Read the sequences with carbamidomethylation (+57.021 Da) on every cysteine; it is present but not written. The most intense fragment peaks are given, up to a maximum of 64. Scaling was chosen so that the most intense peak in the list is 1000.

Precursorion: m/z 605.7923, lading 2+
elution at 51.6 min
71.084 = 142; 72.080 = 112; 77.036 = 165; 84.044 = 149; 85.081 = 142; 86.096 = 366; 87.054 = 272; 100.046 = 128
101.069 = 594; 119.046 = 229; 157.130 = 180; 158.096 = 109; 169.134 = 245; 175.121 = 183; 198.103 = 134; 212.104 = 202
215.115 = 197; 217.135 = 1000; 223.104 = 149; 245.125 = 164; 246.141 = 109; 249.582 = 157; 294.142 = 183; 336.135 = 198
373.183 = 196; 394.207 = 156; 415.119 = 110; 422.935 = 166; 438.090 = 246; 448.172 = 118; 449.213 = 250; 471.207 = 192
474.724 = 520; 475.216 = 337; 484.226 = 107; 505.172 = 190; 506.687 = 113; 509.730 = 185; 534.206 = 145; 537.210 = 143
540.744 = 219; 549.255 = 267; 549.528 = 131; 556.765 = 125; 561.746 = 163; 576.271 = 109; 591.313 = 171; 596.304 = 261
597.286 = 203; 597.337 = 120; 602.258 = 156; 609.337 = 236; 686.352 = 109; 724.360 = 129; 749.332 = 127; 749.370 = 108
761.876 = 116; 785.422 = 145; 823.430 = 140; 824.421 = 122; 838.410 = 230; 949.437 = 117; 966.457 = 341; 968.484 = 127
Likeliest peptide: LMQNDFSSLR
Match probability: 90%
PTMs: none; Cleavages seen: 7 of 9; Source protein: Histidine ammonia-lyase (hutH, I3R9R6); Position in protein: 499-508; Species: Haloferax mediterranei; Observed mass: 1209.570 Da; Residues whose order the peaks leave open: S7-L9
Assigned peaks: 84.044 imm. Q-NH3 | 86.096 imm. L/I | 175.121 y1 | 217.135 a2 | 373.183 b3 | 474.724 y8-H2O^2+ | 475.216 y8-NH3^2+ | 540.744 y9-NH3^2+ | 549.255 y9^2+ | 591.313 y5-H2O | 597.286 prec-NH3^2+ | 602.258 b5 | 609.337 y5 | 724.360 y6 | 749.332 b6 | 838.410 y7 | 949.437 y8-NH3 | 966.457 y8

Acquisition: Species of origin: Haloferax mediterranei ATCC 33500. The sample: strain: R-4 (ATCC 33500); material: membrane fraction (detergent micelles); genotype: wild type; treatment: anaerobic with 50 mM nitrate (denitrifying); time: 6 days anaerobic incubation; medium: 20% salt water with 0.5% yeast extract; extract: Triton X-100 solubilised membrane proteins; method: reversed-phase peptide LC, positive ESI QTOF, Auto MS/MS. For digestion, trypsin was used. Fragmentation by CID.